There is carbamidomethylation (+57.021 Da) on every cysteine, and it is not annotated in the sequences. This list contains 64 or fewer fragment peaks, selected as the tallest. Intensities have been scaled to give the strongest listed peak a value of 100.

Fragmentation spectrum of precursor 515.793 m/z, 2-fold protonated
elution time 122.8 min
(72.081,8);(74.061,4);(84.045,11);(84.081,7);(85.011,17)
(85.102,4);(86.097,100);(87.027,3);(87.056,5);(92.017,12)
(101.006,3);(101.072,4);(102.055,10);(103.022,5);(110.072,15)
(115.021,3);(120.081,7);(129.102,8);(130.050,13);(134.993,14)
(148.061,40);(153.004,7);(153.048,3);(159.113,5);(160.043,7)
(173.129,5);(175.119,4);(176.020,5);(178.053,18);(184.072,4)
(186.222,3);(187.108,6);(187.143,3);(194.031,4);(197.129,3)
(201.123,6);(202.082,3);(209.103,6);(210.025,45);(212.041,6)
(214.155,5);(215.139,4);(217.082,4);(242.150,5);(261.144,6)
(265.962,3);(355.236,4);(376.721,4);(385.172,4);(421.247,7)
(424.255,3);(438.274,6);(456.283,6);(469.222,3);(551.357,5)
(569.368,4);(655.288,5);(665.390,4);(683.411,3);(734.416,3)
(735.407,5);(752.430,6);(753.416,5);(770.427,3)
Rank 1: QLLTLNSLE 99%
Modifications: none
Chemical formula: C45H79N11O16
Cleavages seen: 7 of 8
From protein: AP complex subunit sigma (AP-2sigma, Q9GQM7)
Taxon: Drosophila melanogaster
Observed mass: 1029.571 Da
Order taken from the database: Q1-L2
Assigned peaks: 74.061 -> immonium T | 84.045 -> immonium E-18 | 86.097 -> immonium L/I | 87.056 -> immonium N | 101.072 -> a1 | 102.055 -> immonium E | 130.050 -> y1-18 | 148.061 -> y1 | 173.129 -> int(SL-28) | 184.072 -> int(NS-18) | 187.143 -> int(LT-28) | 197.129 -> int(LT-18) | 201.123 -> int(SL) | 202.082 -> int(NS) | 214.155 -> a2 | 215.139 -> int(LT) | 242.150 -> b2 | 261.144 -> y2 | 355.236 -> b3 | 438.274 -> b4-18 | 456.283 -> b4 | 551.357 -> b5-18 | 569.368 -> b5 | 683.411 -> b6 | 752.430 -> b7-18 | 753.416 -> b7-17

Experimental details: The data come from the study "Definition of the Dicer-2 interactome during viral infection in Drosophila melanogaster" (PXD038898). The sample was sourced from Drosophila melanogaster. Experimental condition: material: whole adult flies; extract: anti-GFP immunoprecipitate. The proteins underwent trypsin digestion. Instrument for these spectra: Q Exactive.